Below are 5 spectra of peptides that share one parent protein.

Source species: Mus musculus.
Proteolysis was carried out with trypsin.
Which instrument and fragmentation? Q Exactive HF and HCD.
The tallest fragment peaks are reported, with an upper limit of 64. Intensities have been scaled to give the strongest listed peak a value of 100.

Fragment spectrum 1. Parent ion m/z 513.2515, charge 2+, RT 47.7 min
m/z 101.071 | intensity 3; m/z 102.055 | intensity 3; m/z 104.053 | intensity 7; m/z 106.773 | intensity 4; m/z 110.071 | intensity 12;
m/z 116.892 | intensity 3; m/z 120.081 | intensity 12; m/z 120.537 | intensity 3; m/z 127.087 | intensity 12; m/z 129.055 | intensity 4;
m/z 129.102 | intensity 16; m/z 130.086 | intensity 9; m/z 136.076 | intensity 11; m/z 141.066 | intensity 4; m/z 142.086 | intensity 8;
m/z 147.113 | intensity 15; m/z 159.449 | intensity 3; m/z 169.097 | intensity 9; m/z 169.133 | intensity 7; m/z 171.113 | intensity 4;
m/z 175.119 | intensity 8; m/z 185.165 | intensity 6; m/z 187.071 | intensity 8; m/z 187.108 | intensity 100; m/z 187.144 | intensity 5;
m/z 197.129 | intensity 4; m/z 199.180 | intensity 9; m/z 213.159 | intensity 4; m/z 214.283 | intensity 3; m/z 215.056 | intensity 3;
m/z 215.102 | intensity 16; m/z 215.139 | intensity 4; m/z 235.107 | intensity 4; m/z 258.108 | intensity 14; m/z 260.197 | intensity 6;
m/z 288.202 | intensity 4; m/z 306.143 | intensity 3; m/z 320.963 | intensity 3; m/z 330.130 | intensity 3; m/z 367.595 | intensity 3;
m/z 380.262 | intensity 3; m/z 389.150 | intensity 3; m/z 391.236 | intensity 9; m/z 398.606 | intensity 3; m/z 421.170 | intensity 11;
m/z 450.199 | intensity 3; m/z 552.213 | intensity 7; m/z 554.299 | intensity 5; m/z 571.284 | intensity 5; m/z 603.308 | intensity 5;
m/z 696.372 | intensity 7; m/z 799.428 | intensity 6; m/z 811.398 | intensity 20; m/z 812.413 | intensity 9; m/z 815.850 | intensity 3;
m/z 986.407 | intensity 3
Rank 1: DVDAAYMIK
Confidence: almost certain, 99%
Other contenders: none found
Identified fragments: imm. M 104.053, y1-H2O 129.102, y1-NH3 130.086, imm. Y 136.076, y1 147.113, int(DA) 187.071, a2 187.108, b2 215.102, int(AY) 235.107, int(DAA) 258.108, y2 260.197, int(AAY) 306.143, b3 330.130, y3 391.236, int(DAAY) 421.170, y4 554.299, y6 696.372, y7 811.398

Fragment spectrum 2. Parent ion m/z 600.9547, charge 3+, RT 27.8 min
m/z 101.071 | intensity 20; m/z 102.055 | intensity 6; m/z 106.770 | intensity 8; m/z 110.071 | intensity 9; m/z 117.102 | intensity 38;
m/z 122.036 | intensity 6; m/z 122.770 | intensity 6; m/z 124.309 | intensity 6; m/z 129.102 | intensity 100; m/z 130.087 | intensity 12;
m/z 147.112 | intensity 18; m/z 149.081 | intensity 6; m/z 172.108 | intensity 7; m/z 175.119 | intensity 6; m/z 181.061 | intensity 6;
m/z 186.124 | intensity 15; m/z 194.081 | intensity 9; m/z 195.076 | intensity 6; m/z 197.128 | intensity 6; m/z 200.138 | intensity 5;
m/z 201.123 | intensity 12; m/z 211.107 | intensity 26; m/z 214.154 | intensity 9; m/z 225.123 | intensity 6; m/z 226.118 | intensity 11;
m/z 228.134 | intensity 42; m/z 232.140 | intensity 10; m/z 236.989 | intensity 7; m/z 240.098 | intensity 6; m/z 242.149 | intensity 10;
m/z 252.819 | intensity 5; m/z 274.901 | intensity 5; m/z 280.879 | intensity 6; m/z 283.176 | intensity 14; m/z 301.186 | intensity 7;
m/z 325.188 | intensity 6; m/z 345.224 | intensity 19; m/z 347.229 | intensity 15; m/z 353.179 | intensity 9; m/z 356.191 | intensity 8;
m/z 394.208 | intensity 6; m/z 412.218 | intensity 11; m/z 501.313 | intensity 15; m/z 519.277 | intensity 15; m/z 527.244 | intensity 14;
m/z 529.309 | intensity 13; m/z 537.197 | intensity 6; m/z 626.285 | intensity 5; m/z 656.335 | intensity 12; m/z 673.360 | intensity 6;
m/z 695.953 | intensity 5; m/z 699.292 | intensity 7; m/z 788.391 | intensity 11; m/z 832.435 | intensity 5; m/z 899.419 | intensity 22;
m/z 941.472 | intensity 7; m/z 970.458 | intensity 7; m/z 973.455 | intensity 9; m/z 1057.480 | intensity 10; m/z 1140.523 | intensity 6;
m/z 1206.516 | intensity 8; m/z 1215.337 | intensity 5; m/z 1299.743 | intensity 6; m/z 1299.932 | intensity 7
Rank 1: VQQLQM(ox)SADQHGDSLK
Confidence: almost certain, 99%
Other contenders: none found
Identified fragments: imm. Q 101.071, imm. H 110.071, y1-H2O 129.102, y1-NH3 130.087, y1 147.112, a2 200.138, b2-NH3 211.107, b2 228.134, y3 347.229, b3 356.191, y5 519.277, y6 656.335, y8 899.419, y9 970.458, y10 1057.480, y11-CH4SO 1140.523

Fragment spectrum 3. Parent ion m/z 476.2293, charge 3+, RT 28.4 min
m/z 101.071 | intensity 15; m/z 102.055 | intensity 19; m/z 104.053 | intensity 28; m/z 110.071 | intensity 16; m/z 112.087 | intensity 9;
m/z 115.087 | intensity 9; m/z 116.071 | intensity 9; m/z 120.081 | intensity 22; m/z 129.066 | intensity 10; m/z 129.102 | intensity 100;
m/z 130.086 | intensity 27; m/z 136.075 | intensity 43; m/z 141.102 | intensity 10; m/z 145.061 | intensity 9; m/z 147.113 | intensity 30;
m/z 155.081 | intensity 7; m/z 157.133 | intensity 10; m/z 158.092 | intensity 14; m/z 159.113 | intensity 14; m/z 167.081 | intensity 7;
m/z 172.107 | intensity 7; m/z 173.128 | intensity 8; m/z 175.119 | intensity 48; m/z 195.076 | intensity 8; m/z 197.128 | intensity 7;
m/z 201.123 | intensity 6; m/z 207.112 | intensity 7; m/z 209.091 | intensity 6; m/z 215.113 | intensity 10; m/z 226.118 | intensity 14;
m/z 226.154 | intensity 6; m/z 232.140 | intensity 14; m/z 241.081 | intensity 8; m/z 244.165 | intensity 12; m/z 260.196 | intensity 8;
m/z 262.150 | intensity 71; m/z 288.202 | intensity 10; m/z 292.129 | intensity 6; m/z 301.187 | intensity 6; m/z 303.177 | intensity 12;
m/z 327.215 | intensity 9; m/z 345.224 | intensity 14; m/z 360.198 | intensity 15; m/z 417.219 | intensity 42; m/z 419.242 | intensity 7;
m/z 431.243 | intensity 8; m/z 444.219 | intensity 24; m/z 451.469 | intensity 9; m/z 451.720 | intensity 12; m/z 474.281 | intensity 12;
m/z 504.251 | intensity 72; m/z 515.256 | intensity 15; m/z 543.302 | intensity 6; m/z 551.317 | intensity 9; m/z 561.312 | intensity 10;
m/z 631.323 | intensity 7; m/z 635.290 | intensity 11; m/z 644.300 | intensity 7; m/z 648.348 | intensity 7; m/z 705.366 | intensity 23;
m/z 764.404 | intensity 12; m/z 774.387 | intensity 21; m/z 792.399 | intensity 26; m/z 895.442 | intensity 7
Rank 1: RVAFSSGSMSGGAGR
Confidence: highly likely, 90%
Other contenders: none found
Identified fragments: imm. M 104.053, imm. R-NH3 112.087, b2-NH3(2+) 120.081, y1-NH3 158.092, y1 175.119, y2-NH3 215.113, y2 232.140, y3 303.177, b3 327.215, y4 360.198, y5 417.219, b4 474.281, y6 504.251, b5-H2O 543.302, b5 561.312, b6-NH3 631.323, y7 635.290, b6 648.348, b7 705.366, a8 764.404, b8-H2O 774.387, b8 792.399

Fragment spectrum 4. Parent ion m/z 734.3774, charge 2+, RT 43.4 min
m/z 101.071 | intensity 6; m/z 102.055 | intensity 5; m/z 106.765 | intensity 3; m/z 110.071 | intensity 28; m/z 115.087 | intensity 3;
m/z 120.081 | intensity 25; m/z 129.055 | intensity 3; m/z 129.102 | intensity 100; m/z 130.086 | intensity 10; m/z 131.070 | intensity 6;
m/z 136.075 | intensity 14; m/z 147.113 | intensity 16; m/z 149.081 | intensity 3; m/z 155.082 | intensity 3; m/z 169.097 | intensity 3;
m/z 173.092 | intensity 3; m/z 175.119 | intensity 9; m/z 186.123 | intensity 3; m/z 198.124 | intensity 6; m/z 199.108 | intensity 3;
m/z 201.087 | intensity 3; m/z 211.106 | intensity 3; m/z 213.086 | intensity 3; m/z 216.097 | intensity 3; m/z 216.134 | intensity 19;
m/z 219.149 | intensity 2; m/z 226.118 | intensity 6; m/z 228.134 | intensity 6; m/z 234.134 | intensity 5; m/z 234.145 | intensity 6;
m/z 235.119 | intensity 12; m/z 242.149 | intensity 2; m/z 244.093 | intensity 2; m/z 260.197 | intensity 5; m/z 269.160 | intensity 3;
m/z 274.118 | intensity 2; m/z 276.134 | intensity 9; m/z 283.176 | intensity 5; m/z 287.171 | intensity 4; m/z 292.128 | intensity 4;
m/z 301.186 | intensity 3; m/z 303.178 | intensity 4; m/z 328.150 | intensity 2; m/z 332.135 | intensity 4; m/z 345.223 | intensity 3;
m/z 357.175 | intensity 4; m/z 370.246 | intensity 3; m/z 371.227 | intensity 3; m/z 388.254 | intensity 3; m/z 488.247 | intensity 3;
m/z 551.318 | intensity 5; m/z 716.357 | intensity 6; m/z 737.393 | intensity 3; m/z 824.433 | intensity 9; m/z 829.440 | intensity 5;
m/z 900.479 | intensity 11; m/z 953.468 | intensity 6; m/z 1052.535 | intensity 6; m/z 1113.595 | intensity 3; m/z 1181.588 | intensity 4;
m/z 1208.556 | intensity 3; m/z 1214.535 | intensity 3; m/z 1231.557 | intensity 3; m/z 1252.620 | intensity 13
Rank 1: SKAEVESWYQIK
Confidence: almost certain, 99%
Other contenders: none found
Identified fragments: imm. Q 101.071, imm. E 102.055, y1-H2O 129.102, y1-NH3 130.086, imm. Y 136.075, y1 147.113, b2-H2O 198.124, b2-NH3 199.108, b2 216.134, y2 260.197, b3-H2O 269.160, b3 287.171, b7-H2O(2+) 357.175, y3-H2O 370.246, y3-NH3 371.227, y3 388.254, y4 551.318, y5 737.393, y6 824.433, y7 953.468, y8 1052.535, y9 1181.588, b10 1208.556, y10 1252.620

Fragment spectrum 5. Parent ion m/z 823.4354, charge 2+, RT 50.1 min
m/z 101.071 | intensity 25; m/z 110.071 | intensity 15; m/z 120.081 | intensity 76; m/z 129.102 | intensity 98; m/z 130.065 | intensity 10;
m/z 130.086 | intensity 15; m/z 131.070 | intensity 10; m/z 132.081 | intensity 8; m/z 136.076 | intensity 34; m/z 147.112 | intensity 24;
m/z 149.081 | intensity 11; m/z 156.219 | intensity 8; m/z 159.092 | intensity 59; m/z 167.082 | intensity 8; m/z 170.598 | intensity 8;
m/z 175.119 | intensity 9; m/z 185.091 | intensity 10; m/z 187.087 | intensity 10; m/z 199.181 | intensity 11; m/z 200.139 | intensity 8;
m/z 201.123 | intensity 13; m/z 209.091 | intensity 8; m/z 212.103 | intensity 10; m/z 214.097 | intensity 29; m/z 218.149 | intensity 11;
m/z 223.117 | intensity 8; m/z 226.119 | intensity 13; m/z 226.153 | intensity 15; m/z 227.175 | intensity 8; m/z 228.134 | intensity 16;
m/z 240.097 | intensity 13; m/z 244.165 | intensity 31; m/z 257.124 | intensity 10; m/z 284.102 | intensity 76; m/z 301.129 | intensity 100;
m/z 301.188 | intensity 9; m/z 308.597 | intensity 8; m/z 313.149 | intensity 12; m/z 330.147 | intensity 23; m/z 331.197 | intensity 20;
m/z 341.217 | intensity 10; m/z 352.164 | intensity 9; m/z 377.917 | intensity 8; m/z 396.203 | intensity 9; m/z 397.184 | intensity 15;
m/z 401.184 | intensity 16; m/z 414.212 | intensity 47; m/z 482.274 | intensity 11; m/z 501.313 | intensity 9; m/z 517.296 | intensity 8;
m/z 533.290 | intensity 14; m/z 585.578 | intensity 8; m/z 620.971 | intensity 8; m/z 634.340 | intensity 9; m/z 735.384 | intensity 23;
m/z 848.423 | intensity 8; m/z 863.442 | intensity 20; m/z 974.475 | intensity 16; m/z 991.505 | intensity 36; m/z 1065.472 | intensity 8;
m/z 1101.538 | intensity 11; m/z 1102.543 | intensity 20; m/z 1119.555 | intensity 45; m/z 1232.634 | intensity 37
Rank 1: WNLLQQQTTTTSPK
Confidence: highly likely, 90%
Other contenders: none found
Identified fragments: imm. Q 101.071, y1-H2O 129.102, y1-NH3 130.086, y1 147.112, imm. W 159.092, int(SP-H2O) 167.082, int(SP) 185.091, int(LL-CO) 199.181, int(NL-CO) 200.139, y2-H2O 226.153, int(LL) 227.175, int(NL) 228.134, y2 244.165, int(QQ) 257.124, b2-NH3 284.102, b2 301.129, y3 331.197, int(NLL) 341.217, b3-H2O 396.203, b3-NH3 397.184, b3 414.212, y5 533.290, y6 634.340, y7 735.384, y8 863.442, y9-NH3 974.475, y9 991.505, y10-H2O 1101.538, y10-NH3 1102.543, y10 1119.555, y11 1232.634

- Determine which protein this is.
  Keratin, type II cytoskeletal 4 (Krt4, P07744).

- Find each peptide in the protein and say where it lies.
  RVAFSSGSMSGGAGR (27-41), WNLLQQQTTTTSPK (178-191), DVDAAYMIK (256-264), SKAEVESWYQIK (331-342), VQQLQMSADQHGDSLK (343-358).

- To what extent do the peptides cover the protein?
  13% (66 of 525 residues).